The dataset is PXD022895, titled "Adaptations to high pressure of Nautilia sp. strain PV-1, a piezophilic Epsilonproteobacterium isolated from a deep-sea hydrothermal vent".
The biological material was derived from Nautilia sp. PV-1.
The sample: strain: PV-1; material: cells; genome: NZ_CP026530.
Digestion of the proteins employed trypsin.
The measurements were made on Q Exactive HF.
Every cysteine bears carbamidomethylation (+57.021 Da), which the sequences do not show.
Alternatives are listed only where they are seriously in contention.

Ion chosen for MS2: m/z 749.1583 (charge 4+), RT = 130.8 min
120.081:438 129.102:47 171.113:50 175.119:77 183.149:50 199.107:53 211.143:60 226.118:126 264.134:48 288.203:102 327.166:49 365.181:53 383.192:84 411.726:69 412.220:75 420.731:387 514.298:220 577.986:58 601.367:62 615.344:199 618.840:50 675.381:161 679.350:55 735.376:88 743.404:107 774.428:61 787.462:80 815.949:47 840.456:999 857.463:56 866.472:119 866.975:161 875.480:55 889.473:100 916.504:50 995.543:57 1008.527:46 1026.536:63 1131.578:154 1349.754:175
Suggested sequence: LQHENLKYPILPTTTIGSFPQTPELR
Posterior probability: 99%
Next best: none found
Elemental formula: C137H217N35O40
Monoisotopic mass: 2992.6022 Da
Error: +0.6 ppm
Cleavages seen: 13 of 25
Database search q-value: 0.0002
Protein match: 5-methyltetrahydropteroyltriglutamate--homocysteine methyltransferase (metE, B9L8D5)
Residues the ladder does not order: L1-L6, K7-Y8, P9-I10, P12-T13, G17-F19, P23-E24
Annotated peaks:
| m/z | ion |
|---|---|
| 840.456 | y7 |
| 120.081 | Imm-F |
| 420.731 | y7²⁺ |
| 514.298 | y4 |
| 615.344 | y5 |
| 1349.754 | b11 |
| 866.975 | b15-H2O²⁺ iso1 |
| 675.381 | b11²⁺ |
| 1131.578 | y10 |
| 226.118 | PQ internal |
| 866.472 | b15-H2O²⁺ |
| 743.404 | y6 |
| 288.203 | y2 |
| 735.376 | b6 |
| 175.119 | y1 |
| 412.220 | y7-NH3²⁺ |
| 411.726 | y7-H2O²⁺ |
| 1026.536 | b8 |
| 774.428 | b13²⁺ |
| 211.143 | PI internal |
| 995.543 | b18-NH3²⁺ |
| 875.480 | b15²⁺ |
| 199.107 | PT internal |
| 618.840 | b10²⁺ |
| 171.113 | IG internal |
| 183.149 | PI-CO internal |
| 327.166 | PQT internal |
| 815.949 | b14-H2O²⁺ |
| 1008.527 | b8-H2O |
Probably mixed in: KDQSFVLAPTNEESVVDLVR/3 at m/z 749.39, with y5 601.367, y7 787.462, b8 889.473, y8 916.504